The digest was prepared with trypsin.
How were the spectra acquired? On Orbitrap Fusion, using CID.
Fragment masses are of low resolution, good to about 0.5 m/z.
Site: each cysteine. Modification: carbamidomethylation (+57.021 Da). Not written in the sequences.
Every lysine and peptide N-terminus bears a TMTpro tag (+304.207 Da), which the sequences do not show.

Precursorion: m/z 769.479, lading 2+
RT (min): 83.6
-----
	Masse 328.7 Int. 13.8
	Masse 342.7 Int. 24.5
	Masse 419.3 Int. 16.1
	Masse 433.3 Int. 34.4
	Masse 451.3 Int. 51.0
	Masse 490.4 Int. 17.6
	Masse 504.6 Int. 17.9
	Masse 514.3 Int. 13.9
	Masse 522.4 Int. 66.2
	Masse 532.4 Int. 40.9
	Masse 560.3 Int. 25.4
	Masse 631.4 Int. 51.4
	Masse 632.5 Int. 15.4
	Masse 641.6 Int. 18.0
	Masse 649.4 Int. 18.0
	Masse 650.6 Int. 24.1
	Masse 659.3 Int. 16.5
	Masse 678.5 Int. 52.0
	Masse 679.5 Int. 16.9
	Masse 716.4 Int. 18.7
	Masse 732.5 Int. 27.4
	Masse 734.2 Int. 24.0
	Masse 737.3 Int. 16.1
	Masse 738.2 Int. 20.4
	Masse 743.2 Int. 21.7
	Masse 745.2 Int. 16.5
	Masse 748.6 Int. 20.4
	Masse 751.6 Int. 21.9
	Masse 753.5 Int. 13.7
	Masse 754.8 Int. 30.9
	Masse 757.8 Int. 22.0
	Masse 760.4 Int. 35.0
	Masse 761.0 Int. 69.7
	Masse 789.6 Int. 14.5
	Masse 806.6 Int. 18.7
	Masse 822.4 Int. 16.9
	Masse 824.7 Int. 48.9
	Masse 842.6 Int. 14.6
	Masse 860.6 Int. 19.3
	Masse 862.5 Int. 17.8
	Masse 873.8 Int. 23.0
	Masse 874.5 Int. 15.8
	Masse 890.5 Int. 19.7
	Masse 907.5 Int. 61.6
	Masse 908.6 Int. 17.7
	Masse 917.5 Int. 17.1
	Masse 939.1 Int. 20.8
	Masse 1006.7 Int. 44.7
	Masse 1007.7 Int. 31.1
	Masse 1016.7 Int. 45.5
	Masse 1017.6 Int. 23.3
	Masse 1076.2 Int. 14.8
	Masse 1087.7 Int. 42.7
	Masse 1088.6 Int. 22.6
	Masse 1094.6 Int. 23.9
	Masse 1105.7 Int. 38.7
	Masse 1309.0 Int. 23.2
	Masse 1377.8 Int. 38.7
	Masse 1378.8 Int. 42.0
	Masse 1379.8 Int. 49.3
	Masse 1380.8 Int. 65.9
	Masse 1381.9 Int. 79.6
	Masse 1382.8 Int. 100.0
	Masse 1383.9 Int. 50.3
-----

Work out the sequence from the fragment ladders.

A neutral mass of 1536.943 Da follows from the precursor at m/z 769.479 with charge 2+.

y series, read from the C-terminus, starting from water plus a proton (19.018):
y1 451.3: +432.3 = K(+304.21)
y2 522.4: +71.1 = A
y? 678.5: +156.1 = a gap that fits R, or G + V (order open)
y? 806.6: +128.1 = Q
y? 907.5: +100.9 = T
y? 1006.7: +99.2 = V
y? 1105.7: +99.0 = V
MH+ - last y ion: 432.3 = Q with the terminal +304.21

b series, read from the N-terminus, starting from a proton (1.007):
b1 433.3: +432.3 = Q with the terminal +304.21
b2 532.4: +99.1 = V
b3 631.4: +99.0 = V
b4 732.5: +101.1 = T
b5 860.6: +128.1 = Q
b6 917.5: +56.9 = G
b7 1016.7: +99.2 = V
b8 1087.7: +71.0 = A
The last b ion falls 432.2 short of MH+ minus water, which corresponds to K(+304.21)

QVVTQGVAK matches; calculated mass 1536.948 Da.

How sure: very strong, 99%
What each peak is:
y2	522.4
y6	907.5
y4	678.5
b3	631.4
y1	451.3
b7	1016.7
y7	1006.7
b8	1087.7
b2	532.4
y8	1105.7
parent-H2O 2+	760.4
b1	433.3
y7 13C	1007.7
b4	732.5
b7 13C	1017.6
b8 13C	1088.6
y6-NH3	890.5
b5	860.6
y5	806.6
y6 13C	908.6
b6	917.5
y4 13C	679.5
b3 13C	632.5
b5-H2O	842.6
b2-H2O	514.3